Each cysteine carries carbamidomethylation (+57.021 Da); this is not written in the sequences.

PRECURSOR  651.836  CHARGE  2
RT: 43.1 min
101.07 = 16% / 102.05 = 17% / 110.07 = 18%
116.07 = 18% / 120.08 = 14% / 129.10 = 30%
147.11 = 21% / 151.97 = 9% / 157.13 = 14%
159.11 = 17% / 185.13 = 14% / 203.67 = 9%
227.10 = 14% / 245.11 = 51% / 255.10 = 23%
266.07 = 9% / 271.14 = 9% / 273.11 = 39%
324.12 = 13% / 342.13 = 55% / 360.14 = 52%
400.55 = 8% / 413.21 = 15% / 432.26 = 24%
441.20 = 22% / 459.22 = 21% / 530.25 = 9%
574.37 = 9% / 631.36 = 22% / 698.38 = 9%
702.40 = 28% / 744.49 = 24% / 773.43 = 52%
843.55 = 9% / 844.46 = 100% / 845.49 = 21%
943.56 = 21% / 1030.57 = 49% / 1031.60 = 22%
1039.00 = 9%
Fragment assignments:
y1 +K 147.11
y3 +WV 432.26
y5 +AQ 631.36
y6 +A 702.40
y7 +A 773.43
y8 +A 844.46
y10 +SV 1030.57
b2 +[Acetyl]-TE 273.11
b3 +S 360.14
b4 +V 459.22
b5 +A 530.25
y1-H2O 129.10
b2-H2O 255.10
b3-H2O 342.13
b4-H2O 441.20
a1 116.07
a2 245.11
internal-AAQ 271.14
immonium Q 101.07
immonium E 102.05
Sequence: [Acetyl]-TESVAAAAQWVK (high)
Modifications: acetylation on the N-terminus; Monoisotopic mass: 1301.6616 Da; Intensity explained: 70%; From protein: Retinol dehydrogenase 16 (RDH16, O75452); Residues: 87-98; Taxon: Homo sapiens

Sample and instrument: The origin of the sample is Homo sapiens. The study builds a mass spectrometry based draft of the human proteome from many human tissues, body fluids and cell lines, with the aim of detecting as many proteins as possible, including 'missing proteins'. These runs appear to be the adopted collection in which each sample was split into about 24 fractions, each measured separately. The proteins underwent trypsin digestion. MS/MS fragmentation: HCD.